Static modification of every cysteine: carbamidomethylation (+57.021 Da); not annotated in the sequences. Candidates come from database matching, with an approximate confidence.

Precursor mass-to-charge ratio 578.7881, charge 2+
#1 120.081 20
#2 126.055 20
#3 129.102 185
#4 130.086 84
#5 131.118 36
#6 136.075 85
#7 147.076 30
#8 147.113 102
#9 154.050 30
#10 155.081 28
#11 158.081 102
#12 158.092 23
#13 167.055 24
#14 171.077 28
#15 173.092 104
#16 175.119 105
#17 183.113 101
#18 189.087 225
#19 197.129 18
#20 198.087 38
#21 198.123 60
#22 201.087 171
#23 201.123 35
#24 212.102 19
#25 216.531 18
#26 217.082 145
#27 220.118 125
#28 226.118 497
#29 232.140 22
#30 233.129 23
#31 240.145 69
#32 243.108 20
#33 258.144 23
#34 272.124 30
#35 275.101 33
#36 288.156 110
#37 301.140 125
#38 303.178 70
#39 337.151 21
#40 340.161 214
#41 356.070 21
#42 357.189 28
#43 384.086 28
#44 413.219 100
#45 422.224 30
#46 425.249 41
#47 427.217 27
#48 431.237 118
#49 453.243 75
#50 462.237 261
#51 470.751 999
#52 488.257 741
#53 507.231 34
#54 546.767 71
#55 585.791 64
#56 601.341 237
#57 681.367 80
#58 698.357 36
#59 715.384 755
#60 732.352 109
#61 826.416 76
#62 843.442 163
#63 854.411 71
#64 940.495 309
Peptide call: SEPQNLGGAAGR
Confidence: 99%
Formula: C46H77N17O18
Precursor error: -1.4 ppm
Matched intensity: 68%
Bonds covered: 9 of 11
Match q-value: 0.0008
From protein: Ras-related protein Rab-5B (RAB5B, P61020)
Neutral mass: 1155.562 Da
Marked peaks:
175.119 → y(1)
232.140 → y(2)
303.178 → y(3)
431.237 → y(5)
488.257 → y(6)
601.341 → y(7)
715.384 → y(8)
843.442 → y(9)
422.224 → y(9) 2+
940.495 → y(10)
470.751 → y(10) 2+
217.082 → b(2)
158.092 → y(1)-NH3
357.189 → y(4)-NH3
698.357 → y(8)-NH3
826.416 → y(9)-NH3
462.237 → y(10)-NH3 2+
189.087 → a(2)
198.123 → PQ-CO internal
226.118 → PQ internal
243.108 → QN internal
340.161 → PQN internal
453.243 → PQNL internal

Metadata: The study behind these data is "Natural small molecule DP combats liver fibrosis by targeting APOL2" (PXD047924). The sample derives from Homo sapiens. The sample: strain: LX-2; material: hepatic stellate cells (live-cell labeling); comparison: 20 µM DP-PT probe versus 20 µM DP-PT probe plus 100 µM DP. Digest: trypsin. Note that the data were acquired on Q Exactive with HCD fragmentation.